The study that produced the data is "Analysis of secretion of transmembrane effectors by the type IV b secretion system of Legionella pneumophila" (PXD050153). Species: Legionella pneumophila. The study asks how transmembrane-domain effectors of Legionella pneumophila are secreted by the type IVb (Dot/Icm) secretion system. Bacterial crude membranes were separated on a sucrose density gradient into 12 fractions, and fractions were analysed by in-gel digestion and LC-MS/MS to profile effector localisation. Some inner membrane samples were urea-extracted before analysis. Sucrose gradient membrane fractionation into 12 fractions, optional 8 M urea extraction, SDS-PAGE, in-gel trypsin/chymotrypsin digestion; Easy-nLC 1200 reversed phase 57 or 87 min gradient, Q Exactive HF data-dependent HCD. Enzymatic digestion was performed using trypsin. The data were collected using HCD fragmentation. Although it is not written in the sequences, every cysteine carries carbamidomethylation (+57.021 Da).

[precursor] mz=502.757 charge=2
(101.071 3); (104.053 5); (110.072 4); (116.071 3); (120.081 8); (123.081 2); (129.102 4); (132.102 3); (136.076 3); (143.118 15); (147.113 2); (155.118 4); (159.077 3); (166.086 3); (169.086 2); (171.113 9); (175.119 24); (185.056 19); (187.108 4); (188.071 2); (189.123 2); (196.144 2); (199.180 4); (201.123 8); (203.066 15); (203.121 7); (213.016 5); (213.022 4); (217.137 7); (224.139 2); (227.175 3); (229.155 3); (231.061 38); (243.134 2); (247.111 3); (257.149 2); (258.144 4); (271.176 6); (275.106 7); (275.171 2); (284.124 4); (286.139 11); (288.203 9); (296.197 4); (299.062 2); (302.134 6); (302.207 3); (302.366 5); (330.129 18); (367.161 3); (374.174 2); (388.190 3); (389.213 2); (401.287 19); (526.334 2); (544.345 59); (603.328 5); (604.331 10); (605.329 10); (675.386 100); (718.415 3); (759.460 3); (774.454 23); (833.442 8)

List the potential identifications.
DDVME(me)ILR [90%]

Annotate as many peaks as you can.
675.39: y5
544.35: y4
231.06: b2
175.12: y1
774.45: y6
401.29: y3
330.13: b3
203.07: a2
288.20: y2
275.11: ME(me) internal
302.13: a3
271.18: y2-NH3
104.05: immonium M
199.18: IL-CO internal
388.19: ME(me)I internal
227.18: IL internal
247.11: ME(me)-CO internal
229.16: E(me)I-CO internal
257.15: E(me)I internal
526.33: y4-H2O
374.17: VME(me) internal

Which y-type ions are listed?
y1, y2, y3, y4, y5 and y6.

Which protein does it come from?
Protein HflC (hflC, A0A2S6FBK2), residues 150 to 157 (other genes whose proteins hold it: 1).

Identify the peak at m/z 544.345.
The peak at m/z 544.345 comes from y4, that is, the last 4 residues (EILR), charge 1+.